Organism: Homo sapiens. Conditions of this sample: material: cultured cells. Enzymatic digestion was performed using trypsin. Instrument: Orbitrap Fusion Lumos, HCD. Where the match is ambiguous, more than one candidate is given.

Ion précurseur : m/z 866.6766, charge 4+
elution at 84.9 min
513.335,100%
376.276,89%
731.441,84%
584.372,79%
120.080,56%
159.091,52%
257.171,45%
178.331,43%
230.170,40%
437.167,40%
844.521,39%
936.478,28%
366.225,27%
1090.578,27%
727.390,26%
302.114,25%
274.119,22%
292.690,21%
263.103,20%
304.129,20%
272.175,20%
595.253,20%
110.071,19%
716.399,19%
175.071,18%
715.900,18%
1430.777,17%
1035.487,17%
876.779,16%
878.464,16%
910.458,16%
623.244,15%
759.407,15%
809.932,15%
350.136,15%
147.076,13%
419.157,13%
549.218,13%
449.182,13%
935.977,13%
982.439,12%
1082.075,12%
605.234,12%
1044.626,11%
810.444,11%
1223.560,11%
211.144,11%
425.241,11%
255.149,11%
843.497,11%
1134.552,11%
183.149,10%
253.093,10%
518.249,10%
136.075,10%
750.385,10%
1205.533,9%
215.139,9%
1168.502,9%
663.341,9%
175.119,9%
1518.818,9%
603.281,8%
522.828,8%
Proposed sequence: SSFDWLTGSSTDPLVDHTSPSSDSLLFAHK[TMT6plex] (99%)
Formula: C151[13C]4H232N37[15N]O52; Theoretical neutral mass: 3462.6782 Da; Precursor error: -0.3 ppm; Bonds covered: 15 of 29; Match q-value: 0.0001; Source protein: DNA-dependent protein kinase catalytic subunit (PRKDC, P78527); Measured neutral mass: 3462.677 Da; Residues whose order the peaks leave open: F3-D4, L6-D12, P13-V15, P20-D23, S24-L25
Annotation:
- y(1)+, 376.276
- y(2)+, 513.335
- y(2)++, 257.171
- y(3)+, 584.372
- y(3)++, 292.690
- y(4)+, 731.441
- y(4)++, 366.225
- y(5)+, 844.521
- y(7)+, 1044.626
- y(7)++, 522.828
- y(11)+, 1430.777
- y(11)++, 715.900
- y(12)++, 759.407
- y(13)++, 809.932
- y(14)++, 878.464
- y(15)++, 935.977
- y(18)++, 1090.578
- y(18)+++, 727.390
- b(2)+, 175.071
- b(4)+, 437.167
- b(5)+, 623.244
- y(18)-NH3++, 1082.075
- b(3)-H2O+, 304.129
- b(4)-H2O+, 419.157
- b(5)-H2O+, 605.234
- a(2)+, 147.076
- a(5)+, 595.253
- int. PL-CO, 183.149
- int. PL, 211.144
- int. LT, 215.139
- int. DH, 253.093
- int. FD, 263.103
- int. DW-CO, 274.119
- int. DW, 302.114
- int. SFD, 350.136
- int. DPLV, 425.241
- int. FDW, 449.182
- int. PLVDHT, 663.341
- imm(H), 110.071
- imm(F), 120.080
- imm(W), 159.091
- tag ion, 230.170
- y(11)++ isotope, 716.399
- y(15)++ isotope, 936.478